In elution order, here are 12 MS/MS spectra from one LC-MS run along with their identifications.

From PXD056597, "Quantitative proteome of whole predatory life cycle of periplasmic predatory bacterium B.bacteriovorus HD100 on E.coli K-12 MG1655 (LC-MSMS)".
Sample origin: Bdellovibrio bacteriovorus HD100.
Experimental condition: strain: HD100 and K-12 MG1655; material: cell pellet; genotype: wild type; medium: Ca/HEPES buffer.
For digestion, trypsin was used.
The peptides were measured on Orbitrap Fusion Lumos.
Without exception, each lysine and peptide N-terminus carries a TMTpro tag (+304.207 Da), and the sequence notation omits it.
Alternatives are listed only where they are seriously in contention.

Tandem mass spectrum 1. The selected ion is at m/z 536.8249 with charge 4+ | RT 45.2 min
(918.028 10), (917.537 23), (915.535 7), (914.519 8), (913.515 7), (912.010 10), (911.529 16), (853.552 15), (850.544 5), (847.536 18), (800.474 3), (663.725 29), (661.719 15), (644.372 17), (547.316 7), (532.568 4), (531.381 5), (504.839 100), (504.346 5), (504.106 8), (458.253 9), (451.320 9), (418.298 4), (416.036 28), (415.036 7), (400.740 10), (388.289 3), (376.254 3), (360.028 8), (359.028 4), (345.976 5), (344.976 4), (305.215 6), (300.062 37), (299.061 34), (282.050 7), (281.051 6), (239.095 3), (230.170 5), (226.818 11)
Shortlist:
* ILHKEDRPLTASR - 90%
Taxon: Bdellovibrio bacteriovorus
Explained peaks: {"y5": 547.316, "y6": 644.372, "y7": 800.474, "y7++": 400.740, "y8++": 458.253, "b1": 418.298, "b2": 531.381, "precursor-NH3++++": 532.568, "tag ion": 305.215}

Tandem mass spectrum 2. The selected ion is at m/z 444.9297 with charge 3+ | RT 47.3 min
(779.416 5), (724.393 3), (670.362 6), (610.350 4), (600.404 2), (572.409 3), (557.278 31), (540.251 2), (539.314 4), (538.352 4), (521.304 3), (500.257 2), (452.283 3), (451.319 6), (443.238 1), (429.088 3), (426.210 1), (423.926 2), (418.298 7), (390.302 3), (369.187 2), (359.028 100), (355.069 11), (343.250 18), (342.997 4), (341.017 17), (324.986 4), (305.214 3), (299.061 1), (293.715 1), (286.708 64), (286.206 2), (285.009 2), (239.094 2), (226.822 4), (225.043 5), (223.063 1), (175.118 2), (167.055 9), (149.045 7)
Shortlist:
* FSANASK - 90%
Taxon: Bdellovibrio bacteriovorus
Explained peaks: {"y1": 451.319, "y2": 538.352, "b1": 452.283, "b2": 539.314, "b3": 610.350, "b4": 724.393, "b2-H2O": 521.304, "tag ion": 305.214}

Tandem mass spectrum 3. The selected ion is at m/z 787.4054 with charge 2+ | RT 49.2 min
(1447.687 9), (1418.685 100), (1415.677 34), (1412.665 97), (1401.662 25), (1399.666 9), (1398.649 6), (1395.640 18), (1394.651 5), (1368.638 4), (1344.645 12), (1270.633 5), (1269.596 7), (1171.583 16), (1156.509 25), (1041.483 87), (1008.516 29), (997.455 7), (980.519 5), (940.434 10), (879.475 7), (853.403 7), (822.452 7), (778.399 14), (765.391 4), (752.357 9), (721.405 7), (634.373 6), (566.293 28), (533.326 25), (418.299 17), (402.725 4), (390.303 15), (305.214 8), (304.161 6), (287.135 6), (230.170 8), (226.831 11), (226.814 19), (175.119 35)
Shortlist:
* IDTSTGEYVER - 99%
Taxon: Bdellovibrio bacteriovorus
Explained peaks: {"y1": 175.119, "y2": 304.161, "y4": 566.293, "y6": 752.357, "y7": 853.403, "y8": 940.434, "y9": 1041.483, "y10": 1156.509, "b1": 418.299, "b2": 533.326, "b3": 634.373, "b4": 721.405, "b5": 822.452, "b6": 879.475, "b7": 1008.516, "b8": 1171.583, "y2-NH3": 287.135, "a1": 390.303, "a7": 980.519, "precursor-H2O++": 778.399, "tag ion": 305.214}

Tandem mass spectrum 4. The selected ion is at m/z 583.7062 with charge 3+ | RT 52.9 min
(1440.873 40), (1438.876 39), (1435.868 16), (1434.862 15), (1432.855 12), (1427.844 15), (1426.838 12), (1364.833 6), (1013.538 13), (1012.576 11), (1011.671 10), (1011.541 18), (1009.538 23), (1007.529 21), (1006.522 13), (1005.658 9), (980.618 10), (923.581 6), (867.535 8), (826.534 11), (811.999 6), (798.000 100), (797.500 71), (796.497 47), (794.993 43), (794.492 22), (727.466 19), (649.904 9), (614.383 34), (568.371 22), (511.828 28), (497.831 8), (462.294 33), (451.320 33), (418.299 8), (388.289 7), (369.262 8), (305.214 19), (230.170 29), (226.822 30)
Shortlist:
* KGEVIYK - 99%
Taxon: Bdellovibrio bacteriovorus
Explained peaks: {"y1": 451.320, "y2": 614.383, "y3": 727.466, "y4": 826.534, "b1++": 369.262, "b3": 923.581, "b3++": 462.294, "b4++": 511.828, "b5++": 568.371, "b6++": 649.904, "tag ion": 305.214}

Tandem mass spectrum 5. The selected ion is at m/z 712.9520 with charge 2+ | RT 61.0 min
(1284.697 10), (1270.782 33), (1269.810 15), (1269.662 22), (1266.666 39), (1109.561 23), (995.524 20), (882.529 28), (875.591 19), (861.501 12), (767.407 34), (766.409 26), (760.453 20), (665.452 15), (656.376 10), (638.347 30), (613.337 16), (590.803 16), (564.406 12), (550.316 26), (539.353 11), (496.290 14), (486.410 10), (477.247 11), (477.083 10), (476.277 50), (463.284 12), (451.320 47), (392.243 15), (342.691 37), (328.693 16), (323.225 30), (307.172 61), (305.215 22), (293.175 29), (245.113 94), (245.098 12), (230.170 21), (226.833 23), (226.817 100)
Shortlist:
* SASPLTIK - 99%
Taxon: Bdellovibrio bacteriovorus
Explained peaks: {"y1": 451.320, "y2": 564.406, "y3": 665.452, "y5": 875.591, "b1": 392.243, "b2": 463.284, "b3": 550.316, "b5": 760.453, "b6": 861.501, "tag ion": 305.215}

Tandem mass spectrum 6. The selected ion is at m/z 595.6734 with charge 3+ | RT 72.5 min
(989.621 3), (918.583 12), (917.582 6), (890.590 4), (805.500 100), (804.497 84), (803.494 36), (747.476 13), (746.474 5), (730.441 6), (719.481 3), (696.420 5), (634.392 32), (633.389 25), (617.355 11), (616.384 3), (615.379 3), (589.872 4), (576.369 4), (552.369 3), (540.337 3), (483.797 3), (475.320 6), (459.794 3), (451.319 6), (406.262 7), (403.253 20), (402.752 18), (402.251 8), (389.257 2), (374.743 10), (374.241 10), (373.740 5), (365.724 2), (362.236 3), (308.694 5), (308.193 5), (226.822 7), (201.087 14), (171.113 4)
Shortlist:
* TPNLLDMGSTK - 90%
Explained peaks: {"y1": 451.319, "y2": 552.369, "y4": 696.420, "b1": 406.262, "b3": 617.355, "b4": 730.441, "a2": 475.320}

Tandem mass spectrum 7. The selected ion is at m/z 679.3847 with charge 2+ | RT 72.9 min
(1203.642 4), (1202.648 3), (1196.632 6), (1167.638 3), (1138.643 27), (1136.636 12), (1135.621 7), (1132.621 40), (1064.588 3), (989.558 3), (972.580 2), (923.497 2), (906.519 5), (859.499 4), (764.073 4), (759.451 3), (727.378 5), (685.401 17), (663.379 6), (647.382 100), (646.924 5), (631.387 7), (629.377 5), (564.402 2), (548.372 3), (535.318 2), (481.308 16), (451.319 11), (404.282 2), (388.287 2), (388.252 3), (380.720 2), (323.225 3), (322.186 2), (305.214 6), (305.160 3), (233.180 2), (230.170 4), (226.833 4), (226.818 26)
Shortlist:
* M[Oxidation]FQPVIFR - 90%
Taxon: Bdellovibrio bacteriovorus
Explained peaks: {"y2": 322.186, "y5": 631.387, "y6": 759.451, "y7": 906.519, "b3": 727.378, "b5": 923.497, "y2-NH3": 305.160, "b2-CH4SO": 535.318, "b3-CH4SO": 663.379, "b5-CH4SO": 859.499, "b6-CH4SO": 972.580, "precursor-CH4SO++": 647.382, "tag ion": 305.214}

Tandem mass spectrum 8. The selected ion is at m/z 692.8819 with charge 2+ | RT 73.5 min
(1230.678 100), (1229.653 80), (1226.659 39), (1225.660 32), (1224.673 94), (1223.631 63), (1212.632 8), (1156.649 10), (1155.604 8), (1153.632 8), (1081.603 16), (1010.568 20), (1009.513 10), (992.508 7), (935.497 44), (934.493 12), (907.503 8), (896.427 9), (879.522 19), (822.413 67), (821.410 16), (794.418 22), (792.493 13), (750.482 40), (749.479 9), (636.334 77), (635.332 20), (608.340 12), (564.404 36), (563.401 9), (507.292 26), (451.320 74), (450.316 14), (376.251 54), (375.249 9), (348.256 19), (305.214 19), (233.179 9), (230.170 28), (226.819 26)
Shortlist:
* ALGFVMASER - 90%
Taxon: Bdellovibrio bacteriovorus
Explained peaks: {"y8": 896.427, "y9": 1009.513, "b1": 376.251, "b5": 792.493, "b8": 1081.603, "a1": 348.256, "tag ion": 305.214}

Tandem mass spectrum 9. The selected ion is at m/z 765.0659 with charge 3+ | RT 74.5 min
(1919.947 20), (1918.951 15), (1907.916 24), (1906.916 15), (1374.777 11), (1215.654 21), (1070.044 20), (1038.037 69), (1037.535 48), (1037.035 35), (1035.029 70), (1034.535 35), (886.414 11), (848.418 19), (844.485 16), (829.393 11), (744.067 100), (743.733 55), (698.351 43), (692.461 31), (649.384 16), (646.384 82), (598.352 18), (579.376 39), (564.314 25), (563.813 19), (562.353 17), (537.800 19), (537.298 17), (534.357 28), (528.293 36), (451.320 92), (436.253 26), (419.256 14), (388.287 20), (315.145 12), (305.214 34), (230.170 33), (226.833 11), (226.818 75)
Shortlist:
* MFDMGFKDDM[Oxidation]K - 99%
Taxon: Bdellovibrio bacteriovorus
Explained peaks: {"y1": 451.320, "y2": 598.352, "b1": 436.253, "b3": 698.351, "b4": 829.393, "b5": 886.414, "b9++": 848.418, "y2-CH4SO": 534.357, "y3-CH4SO": 649.384, "precursor-CH4SO+++": 743.733, "tag ion": 305.214, "precursor-CH4SO+++ 13C": 744.067}

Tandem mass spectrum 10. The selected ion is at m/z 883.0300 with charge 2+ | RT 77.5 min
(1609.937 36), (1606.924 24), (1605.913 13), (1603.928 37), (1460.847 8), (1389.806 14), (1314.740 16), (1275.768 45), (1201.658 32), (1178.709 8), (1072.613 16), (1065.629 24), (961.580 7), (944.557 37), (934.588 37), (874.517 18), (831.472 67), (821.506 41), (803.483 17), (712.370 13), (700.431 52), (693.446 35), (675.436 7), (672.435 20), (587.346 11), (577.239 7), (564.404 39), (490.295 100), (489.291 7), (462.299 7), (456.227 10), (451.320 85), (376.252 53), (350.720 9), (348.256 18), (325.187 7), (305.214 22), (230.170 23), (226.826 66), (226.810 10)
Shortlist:
* ANPLMLQEIK - 99%
Taxon: Bdellovibrio bacteriovorus
Explained peaks: {"y1": 451.320, "y2": 564.404, "y3": 693.446, "y4": 821.506, "y5": 934.588, "y6": 1065.629, "y7": 1178.709, "y8": 1275.768, "y9": 1389.806, "b1": 376.252, "b2": 490.295, "b3": 587.346, "b4": 700.431, "b5": 831.472, "b6": 944.557, "b7": 1072.613, "b8": 1201.658, "b9": 1314.740, "y3-H2O": 675.436, "a1": 348.256, "a2": 462.299, "a4": 672.435, "precursor-NH3++": 874.517, "int NPL": 325.187, "int NPLM": 456.227, "int PLMLQE": 712.370, "tag ion": 305.214}

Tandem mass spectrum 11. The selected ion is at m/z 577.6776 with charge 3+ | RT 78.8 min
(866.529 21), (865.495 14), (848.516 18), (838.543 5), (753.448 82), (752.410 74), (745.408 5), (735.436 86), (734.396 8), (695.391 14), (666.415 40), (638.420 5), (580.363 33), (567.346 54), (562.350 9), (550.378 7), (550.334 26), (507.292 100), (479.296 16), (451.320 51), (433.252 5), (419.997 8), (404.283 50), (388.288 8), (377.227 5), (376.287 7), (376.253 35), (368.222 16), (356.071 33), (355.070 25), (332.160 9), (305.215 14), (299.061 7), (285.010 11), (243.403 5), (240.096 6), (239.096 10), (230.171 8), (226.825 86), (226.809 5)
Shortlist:
* VYVSILGDEK - 99%
Taxon: Bdellovibrio bacteriovorus
Explained peaks: {"y1": 451.320, "y2": 580.363, "y3": 695.391, "y4": 752.410, "y5": 865.495, "y5++": 433.252, "b1": 404.283, "b2": 567.346, "b3": 666.415, "b4": 753.448, "b5": 866.529, "y2-H2O": 562.350, "y4-H2O": 734.396, "b4-H2O": 735.436, "b5-H2O": 848.516, "a1": 376.287, "a3": 638.420, "tag ion": 305.215}

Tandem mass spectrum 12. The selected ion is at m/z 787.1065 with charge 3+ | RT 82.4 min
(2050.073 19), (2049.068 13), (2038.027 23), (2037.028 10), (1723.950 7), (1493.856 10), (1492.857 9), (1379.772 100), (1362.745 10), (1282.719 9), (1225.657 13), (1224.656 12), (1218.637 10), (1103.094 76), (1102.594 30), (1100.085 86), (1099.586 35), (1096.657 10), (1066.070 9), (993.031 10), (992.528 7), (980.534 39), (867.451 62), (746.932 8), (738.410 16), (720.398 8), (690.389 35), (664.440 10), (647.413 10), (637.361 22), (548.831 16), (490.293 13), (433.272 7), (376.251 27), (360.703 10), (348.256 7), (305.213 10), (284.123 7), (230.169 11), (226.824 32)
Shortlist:
* AGGFTEIPGEFWVGKR - 99%
Taxon: Bdellovibrio bacteriovorus
Explained peaks: {"y3": 664.440, "y6": 1096.657, "y6++": 548.831, "y8": 1282.719, "y9": 1379.772, "y9++": 690.389, "y10": 1492.857, "y10++": 746.932, "y15++": 992.528, "b1": 376.251, "b2": 433.272, "b3": 490.293, "b4": 637.361, "b5": 738.410, "b6": 867.451, "b7": 980.534, "y3-NH3": 647.413, "y9-NH3": 1362.745, "b5-H2O": 720.398, "a1": 348.256, "int PGE": 284.123, "tag ion": 305.213, "y15++ 13C": 993.031, "y10 13C": 1493.856}